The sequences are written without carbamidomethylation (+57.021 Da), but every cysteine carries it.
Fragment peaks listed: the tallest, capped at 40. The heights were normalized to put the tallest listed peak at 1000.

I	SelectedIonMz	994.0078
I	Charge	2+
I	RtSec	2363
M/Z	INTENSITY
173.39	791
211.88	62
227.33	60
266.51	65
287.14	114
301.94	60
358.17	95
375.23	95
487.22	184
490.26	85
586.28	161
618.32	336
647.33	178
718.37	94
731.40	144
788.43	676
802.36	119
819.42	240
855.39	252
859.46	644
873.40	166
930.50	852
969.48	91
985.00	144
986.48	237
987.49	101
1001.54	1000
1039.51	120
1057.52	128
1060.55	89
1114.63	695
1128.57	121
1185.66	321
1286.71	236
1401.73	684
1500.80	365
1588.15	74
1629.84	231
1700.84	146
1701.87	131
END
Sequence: SAQAEVDTALAAAGLGADSIR 0.99
Modified residues: none; Chemical formula: C82H139N25O32; Share of listed intensity explained: 78%; Cleavages seen: 15 of 20; Source protein: RNA polymerase sigma factor SigA (sigA, A0A0D8FTL8); Residues: 19-39; Taxon: Ferrimicrobium acidiphilum; Observed mass: 1986.001 Da; Residues the ladder does not order: S1-Q3, G16-A17, S19-R21
Labelled peaks: y3 +SIR at 375.23 | y4 +D at 490.26 | y6 +GA at 618.32 | y7 +L at 731.40 | y8 +G at 788.43 | y9 +A at 859.46 | y10 +A at 930.50 | y11 +A at 1001.54 | y12 +L at 1114.63 | y13 +A at 1185.66 | y14 +T at 1286.71 | y15 +D at 1401.73 | y16 +V at 1500.80 | y17 +E at 1629.84 | b3 +SAQ at 287.14 | b4 +A at 358.17 | b5 +E at 487.22 | b6 +V at 586.28 | b8 +DT at 802.36 | b9 +A at 873.40 | b10 +L at 986.48 | b11 +A at 1057.52 | b9-H2O at 855.39 | b11-H2O at 1039.51 | prec-H2O(2+) at 985.00

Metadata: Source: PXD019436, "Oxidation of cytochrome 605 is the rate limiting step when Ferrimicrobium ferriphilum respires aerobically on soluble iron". The sample was sourced from Ferrimicrobium acidiphilum DSM 19497. Sample conditions: run type: fraction series; strain: DSM 19497; material: cells; fraction: basic reverse phase fraction 09. The digesting enzyme was trypsin. Data were collected with HCD fragmentation on Orbitrap Fusion.